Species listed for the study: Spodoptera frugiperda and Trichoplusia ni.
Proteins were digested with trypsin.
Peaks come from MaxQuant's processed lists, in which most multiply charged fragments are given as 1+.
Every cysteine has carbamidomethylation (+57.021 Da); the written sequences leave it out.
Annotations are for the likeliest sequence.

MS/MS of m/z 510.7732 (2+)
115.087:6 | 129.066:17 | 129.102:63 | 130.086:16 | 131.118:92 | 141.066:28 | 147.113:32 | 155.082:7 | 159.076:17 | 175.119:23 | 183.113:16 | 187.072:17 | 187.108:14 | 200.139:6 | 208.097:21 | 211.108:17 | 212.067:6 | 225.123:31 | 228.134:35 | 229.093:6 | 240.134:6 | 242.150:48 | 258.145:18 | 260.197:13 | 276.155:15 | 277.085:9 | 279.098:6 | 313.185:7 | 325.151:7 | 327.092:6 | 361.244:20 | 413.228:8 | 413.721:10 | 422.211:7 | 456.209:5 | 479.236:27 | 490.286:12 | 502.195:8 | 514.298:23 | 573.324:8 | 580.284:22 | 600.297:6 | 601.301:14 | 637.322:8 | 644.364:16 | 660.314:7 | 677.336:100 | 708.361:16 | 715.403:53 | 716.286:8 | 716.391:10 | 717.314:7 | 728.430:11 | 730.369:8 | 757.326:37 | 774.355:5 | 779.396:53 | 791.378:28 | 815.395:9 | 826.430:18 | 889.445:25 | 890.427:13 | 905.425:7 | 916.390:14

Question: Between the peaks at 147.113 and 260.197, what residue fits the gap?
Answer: Between the peaks lies a gap of 113.084, matching leucine or isoleucine (L/I), for which the residue mass is 113.084.

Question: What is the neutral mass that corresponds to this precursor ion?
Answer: Using (m/z − 1.00728) × 2, the mass is 1019.532 Da.

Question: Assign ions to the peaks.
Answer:
ion	m/z
y1+ +K	147.113
y2+ +L	260.197
y3+ +T	361.244
y4+ +E	490.286
y5+ +M[Oxidation]	637.322
y6+ +A	708.361
y7+ +A	779.396
b2+ +LQ	242.150
b3+ +A	313.185
y1-H2O+	129.102
y1-NH3+	130.086
y5-CH4SO+	573.324
y6-CH4SO+	644.364
y7-CH4SO+	715.403
y8-H2O+	889.445
y8-NH3+	890.427
b2-NH3+	225.123

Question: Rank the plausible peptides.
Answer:
- LQAAM[Oxidation]ETLK, probability 99%